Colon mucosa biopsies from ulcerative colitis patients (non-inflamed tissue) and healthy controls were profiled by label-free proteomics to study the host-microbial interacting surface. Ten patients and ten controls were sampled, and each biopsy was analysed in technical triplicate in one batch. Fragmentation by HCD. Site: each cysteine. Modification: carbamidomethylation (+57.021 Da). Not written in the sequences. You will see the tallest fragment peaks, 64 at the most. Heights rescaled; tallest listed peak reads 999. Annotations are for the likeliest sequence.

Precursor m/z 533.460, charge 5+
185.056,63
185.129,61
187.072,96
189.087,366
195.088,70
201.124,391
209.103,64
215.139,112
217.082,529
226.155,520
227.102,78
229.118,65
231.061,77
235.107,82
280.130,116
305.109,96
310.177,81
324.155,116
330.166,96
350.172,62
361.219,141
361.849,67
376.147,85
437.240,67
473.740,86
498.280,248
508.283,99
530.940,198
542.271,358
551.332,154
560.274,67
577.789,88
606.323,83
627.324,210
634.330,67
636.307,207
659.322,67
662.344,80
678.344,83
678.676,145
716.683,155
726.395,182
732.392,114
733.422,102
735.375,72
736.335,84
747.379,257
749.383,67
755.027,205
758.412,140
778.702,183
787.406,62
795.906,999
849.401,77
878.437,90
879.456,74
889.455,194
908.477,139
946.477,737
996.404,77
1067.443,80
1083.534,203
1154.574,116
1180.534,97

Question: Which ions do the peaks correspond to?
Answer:
ion	m/z
internal-IA	185.129
internal-AD	187.072
a2	189.087
internal-HG	195.088
internal-DI-28	201.124
internal-AH	209.103
b2	217.082
internal-PK	226.155
internal-PE	227.102
internal-DI	229.118
internal-DD	231.061
internal-PPE	324.155
b3	330.166
y3	361.219
y9^3	361.849
internal-PPEI	437.240
y8^2	473.740
y4	498.280
y14^3	530.940
y9^2	542.271
y10^2	577.789
y5	627.324
y11^2	634.330
y18^3	678.344
y18^3 M+1	678.676
y19^3	716.683
y6	726.395
y13^2	747.379
y20^3	755.027
y21^3	778.702
y14^2	795.906
y7	889.455
y16^2	908.477
y8	946.477
y9	1083.534
y10	1154.574

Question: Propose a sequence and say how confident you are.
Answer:
1) TDIADDGCPKPPEIAHGYVEHSVR - 90%

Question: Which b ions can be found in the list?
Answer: b2 and b3.

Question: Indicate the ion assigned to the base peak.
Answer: mz=795.906; ion=y14^2; description=the last 14 residues (PPEIAHGYVEHSVR), charge 2+

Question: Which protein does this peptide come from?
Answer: Haptoglobin (HP, P00738), residues 26 to 49.